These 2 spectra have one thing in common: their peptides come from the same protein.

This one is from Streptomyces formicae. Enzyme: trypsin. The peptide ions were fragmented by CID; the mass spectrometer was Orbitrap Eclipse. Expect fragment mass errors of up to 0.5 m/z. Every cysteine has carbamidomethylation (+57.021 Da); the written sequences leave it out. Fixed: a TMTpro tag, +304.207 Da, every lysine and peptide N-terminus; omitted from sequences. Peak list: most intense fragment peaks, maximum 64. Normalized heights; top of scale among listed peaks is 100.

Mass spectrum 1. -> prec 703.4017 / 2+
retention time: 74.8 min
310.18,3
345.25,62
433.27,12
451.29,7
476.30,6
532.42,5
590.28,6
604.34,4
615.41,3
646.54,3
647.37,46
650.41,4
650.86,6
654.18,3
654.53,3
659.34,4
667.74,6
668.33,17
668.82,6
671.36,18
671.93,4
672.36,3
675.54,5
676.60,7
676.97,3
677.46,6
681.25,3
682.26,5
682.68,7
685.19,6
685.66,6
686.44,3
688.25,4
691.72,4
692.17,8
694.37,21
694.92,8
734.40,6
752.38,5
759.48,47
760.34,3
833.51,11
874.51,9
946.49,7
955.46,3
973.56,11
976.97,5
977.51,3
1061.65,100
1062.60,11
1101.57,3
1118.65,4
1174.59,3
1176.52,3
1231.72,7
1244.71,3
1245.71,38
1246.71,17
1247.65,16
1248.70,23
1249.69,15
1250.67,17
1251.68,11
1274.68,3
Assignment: QVDSVLDGLR
Estimated confidence: almost certain, 99%
Could also be: nothing close
Matched peaks: y3 at 345.25; y7 at 759.48; y8 at 874.51; y9 at 973.56; b1 at 433.27; b2 at 532.42; b3 at 647.37; b4 at 734.40; b5 at 833.51; b6 at 946.49; b7 at 1061.65; b8 at 1118.65; b9 at 1231.72; y9-H2O at 955.46; b8-NH3 at 1101.57; prec-H2O^2+ at 694.37; y7 isotope at 760.34; b7 isotope at 1062.60

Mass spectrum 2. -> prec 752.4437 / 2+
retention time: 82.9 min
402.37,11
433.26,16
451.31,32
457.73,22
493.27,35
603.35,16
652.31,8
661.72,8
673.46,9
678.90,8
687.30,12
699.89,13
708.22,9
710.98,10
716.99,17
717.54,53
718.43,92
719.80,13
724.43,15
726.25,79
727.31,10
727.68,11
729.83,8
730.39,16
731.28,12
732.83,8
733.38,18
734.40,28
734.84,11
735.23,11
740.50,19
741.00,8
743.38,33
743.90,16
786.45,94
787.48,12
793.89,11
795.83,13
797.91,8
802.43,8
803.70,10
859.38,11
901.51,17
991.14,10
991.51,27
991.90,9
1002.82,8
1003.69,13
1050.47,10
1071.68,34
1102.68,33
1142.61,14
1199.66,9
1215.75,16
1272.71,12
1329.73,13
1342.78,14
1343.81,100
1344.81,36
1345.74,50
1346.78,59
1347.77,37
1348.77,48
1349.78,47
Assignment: GAGIDLTAVIGGR
Estimated confidence: almost certain, 99%
Could also be: nothing close
Matched peaks: y4 at 402.37; y7 at 673.46; y8 at 786.45; y9 at 901.51; y9^2+ at 451.31; y11 at 1071.68; y12 at 1142.61; b2 at 433.26; b4 at 603.35; b5 at 718.43; b8 at 1003.69; b9 at 1102.68; b10 at 1215.75; b11 at 1272.71; b12 at 1329.73; prec-H2O^2+ at 743.38; y8 isotope at 787.48

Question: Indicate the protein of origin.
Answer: Malonyl CoA-acyl carrier protein transacylase (KY5_7334, A0A291QLB3).